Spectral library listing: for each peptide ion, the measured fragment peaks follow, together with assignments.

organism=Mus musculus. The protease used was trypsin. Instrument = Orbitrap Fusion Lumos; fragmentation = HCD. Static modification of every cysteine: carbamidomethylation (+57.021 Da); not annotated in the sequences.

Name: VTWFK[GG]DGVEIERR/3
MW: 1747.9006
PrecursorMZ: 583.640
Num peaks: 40
147.113 40
159.092 290 Imm-W
173.129 194 a2
175.118 85 y1
187.088 45
198.059 40
201.123 131 b2
218.149 45
260.140 85 int. TW-CO
288.135 66 int. TW
306.161 44
331.220 90 y2
429.742 259 y7^2+
487.255 144 y8^2+
501.928 45
511.260 66
516.934 110 y11^3+
550.615 42 y12^3+
551.283 74
573.345 37 y4
608.324 326 y9^2+
624.834 41
653.345 49
673.350 40 y10-NH3^2+
681.856 806 y10^2+
702.375 75
746.382 40
766.388 60 y11-NH3^2+
774.894 999 y11^2+
775.258 141
775.520 78
816.414 54 y12-H2O^2+
817.405 69
825.420 438 y12^2+
830.410 62
841.452 38 y7-NH3
858.479 149 y7
887.472 70
905.430 39
956.470 39 y8-NH3
Confidence: very strong